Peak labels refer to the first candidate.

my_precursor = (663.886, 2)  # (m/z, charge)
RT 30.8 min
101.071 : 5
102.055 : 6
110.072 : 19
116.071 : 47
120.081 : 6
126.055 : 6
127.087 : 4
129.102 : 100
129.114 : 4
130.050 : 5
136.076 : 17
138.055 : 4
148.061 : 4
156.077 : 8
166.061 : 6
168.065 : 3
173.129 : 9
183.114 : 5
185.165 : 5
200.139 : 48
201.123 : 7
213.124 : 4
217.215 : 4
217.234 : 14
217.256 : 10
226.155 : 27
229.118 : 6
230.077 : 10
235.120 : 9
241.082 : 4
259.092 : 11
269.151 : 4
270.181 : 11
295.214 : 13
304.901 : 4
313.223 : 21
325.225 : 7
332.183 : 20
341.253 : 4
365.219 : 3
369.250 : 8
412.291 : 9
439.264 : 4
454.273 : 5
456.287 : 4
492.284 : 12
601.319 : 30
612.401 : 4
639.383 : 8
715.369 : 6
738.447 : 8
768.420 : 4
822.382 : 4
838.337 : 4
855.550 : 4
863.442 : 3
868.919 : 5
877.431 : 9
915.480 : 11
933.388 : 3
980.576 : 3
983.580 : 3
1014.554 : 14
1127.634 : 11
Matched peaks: y1 (148.061); y5 (601.319); y6 (715.369); y8 (915.480); y9 (1014.554); y10 (1127.634); b2 (200.139); b3 (313.223); b4 (412.291); y1-H2O (130.050); y2-H2O (259.092); b2-NH3 (183.114); b3-H2O (295.214); int(PKV) (325.225); int(KIV) (341.253); int(NPKV) (439.264); imm(E) (102.055)
Peptide: AKIVSLNPKVEE, probability 99%
Modified residues: none
Molecular formula: C59H103N15O19
From protein: Uncharacterized protein (HERILL_LOCUS137, A0A7R8YL45)
Residues: 112-123
Order not fixed by the main ion series: A1-K2, S5-L6, P8-E11

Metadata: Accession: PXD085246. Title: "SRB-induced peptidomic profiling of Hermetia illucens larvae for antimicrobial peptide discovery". The sample originates from Hermetia illucens. The study looks for antimicrobial peptides that black soldier fly larvae make when challenged with the sulfate-reducing bacterium Desulfovibrio vulgaris. Fifth-instar larvae injected with D. vulgaris were compared with untreated control larvae by peptidomics, and upregulated peptides were screened as antimicrobial candidates. Sample conditions: material: whole larvae; time: fifth-instar larvae, 24 h after challenge; treatment: untreated control; extract: 8 M urea lysate, ultrafiltration filtrate (peptides). The peptides were not produced by a protease digestion step. Spectra from Q Exactive HF-X, fragmentation method HCD.